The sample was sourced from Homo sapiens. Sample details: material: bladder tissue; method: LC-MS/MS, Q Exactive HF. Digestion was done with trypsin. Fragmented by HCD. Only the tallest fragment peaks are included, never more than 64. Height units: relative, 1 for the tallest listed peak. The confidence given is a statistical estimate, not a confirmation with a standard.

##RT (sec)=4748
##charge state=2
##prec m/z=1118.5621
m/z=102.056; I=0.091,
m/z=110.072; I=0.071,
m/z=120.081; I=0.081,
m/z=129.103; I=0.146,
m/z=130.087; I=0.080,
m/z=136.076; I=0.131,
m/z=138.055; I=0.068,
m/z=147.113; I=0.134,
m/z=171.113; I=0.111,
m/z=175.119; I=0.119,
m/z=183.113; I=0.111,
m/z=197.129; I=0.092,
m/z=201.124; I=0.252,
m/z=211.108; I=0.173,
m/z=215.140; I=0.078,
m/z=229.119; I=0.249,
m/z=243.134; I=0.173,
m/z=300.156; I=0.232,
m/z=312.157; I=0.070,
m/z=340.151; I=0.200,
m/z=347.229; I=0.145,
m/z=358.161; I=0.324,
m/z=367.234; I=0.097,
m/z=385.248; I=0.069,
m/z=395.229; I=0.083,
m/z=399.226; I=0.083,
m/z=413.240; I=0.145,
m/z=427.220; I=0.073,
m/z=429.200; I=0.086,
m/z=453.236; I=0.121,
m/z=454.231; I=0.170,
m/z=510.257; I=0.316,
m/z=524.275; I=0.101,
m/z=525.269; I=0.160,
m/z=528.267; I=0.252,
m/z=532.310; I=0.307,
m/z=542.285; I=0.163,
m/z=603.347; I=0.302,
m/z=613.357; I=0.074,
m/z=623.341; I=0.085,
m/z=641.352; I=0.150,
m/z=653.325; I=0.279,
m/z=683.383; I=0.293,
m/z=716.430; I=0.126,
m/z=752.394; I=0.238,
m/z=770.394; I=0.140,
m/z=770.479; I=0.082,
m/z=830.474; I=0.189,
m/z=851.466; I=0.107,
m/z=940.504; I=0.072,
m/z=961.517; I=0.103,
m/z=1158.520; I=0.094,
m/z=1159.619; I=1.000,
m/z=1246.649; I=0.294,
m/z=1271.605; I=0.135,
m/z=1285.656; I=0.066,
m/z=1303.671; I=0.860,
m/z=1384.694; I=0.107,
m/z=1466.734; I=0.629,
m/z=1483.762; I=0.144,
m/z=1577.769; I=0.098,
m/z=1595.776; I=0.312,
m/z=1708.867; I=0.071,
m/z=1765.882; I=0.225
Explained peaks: y(1) +K = 147.113; y(3) +SL = 347.229; y(5) +GQ = 532.310; y(6) +A = 603.347; y(7) +L = 716.430; y(8) +N = 830.474; y(9) +M = 961.517; y(11) +PT = 1159.619; y(12) +S = 1246.649; y(13) +G = 1303.671; y(14) +Y = 1466.734; y(15) +E = 1595.776; y(16) +L = 1708.867; y(17) +G = 1765.882; b(2) +EV = 229.119; b(3) +E = 358.161; b(5) +LG = 528.267; b(6) +L = 641.352; b(7) +E = 770.394; y(1)-18 = 129.103; y(1)-17 = 130.087; y(13)-18 = 1285.656; y(15)-18 = 1577.769; b(2)-18 = 211.108; b(3)-18 = 340.151; b(4)-18 = 453.236; b(5)-18 = 510.257; b(6)-18 = 623.341; a(1) = 102.056; a(2) = 201.124; a(6) = 613.357; internal LG = 171.113; internal EL-28 = 215.140; internal EL = 243.134; internal ELG = 300.156; internal VELG = 399.226; internal ELGL = 413.240; immonium Y = 136.076
What it could be:
* EVELGLEYGSPTMNLAGQSLK (99%)
Theoretical neutral mass: 2235.1093 Da | Matched intensity: 73% | Bond coverage: 16 of 20 | Observed mass: 2235.110 Da | Order not shown by the fragments: E1-V2, P11-T12, G17-Q18, S19-L20